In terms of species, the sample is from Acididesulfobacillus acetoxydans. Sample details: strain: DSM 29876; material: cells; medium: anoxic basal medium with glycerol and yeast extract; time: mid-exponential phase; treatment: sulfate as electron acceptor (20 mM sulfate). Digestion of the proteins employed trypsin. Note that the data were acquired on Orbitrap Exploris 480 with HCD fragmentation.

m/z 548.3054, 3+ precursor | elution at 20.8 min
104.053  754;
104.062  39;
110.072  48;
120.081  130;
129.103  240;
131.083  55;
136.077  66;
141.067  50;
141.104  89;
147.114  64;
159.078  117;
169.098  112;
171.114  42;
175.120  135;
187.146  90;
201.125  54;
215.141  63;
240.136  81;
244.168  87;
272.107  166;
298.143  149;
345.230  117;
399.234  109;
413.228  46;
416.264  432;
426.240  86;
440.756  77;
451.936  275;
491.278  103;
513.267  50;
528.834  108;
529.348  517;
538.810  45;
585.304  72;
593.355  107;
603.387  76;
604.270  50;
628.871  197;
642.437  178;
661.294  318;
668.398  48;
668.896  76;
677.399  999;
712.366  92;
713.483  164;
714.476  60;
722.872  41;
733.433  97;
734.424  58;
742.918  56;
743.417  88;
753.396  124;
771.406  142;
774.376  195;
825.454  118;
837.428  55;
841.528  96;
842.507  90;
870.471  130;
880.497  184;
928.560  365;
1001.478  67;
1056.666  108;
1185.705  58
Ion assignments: y1+ = 175.120; y3+ = 345.230; y4+ = 416.264; y5+ = 529.348; y6+ = 642.437; y7+ = 713.483; y8+ = 841.528; y9+ = 928.560; y10+ = 1056.666; y10++ = 528.834; y11+ = 1185.705; y11++ = 593.355; y12++ = 628.871; y13++ = 677.399; y13+++ = 451.936; y14++ = 742.918; b2+ = 159.078; b10+ = 1001.478; y4-NH3+ = 399.234; y13-H2O++ = 668.398; y13-NH3++ = 668.896; b2-H2O+ = 141.067; b3-H2O+ = 272.107; a2+ = 131.083; internal PA-CO = 141.104; internal PA = 169.098; internal AV = 171.114; internal PAE = 298.143; internal PAEK = 426.240; internal PAEKS = 513.267; imm. M = 104.053; y14++ 13C = 743.417
Best hit: GTMPAEKSQALIAAVR (0.99)
Mods: none
Calculated monoisotopic mass: 1641.8872 Da
Precursor error: +4.3 ppm
Cleavages seen: 13 of 15
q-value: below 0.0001
Protein: Glutamine--fructose-6-phosphate aminotransferase [isomerizing] (glmS, A0A8S0VW29)
Protein positions: 423-438
Precursor neutral mass: 1641.894 Da
Order not fixed by the main ion series: G1-T2, A14-V15
Probably mixed in: GREIEVSVLGNDEAR (3+), giving b5+ = 585.304; y5+ = 604.270; y6+ = 661.294; b7+ = 771.406; y7+ = 774.376; b8+ = 870.471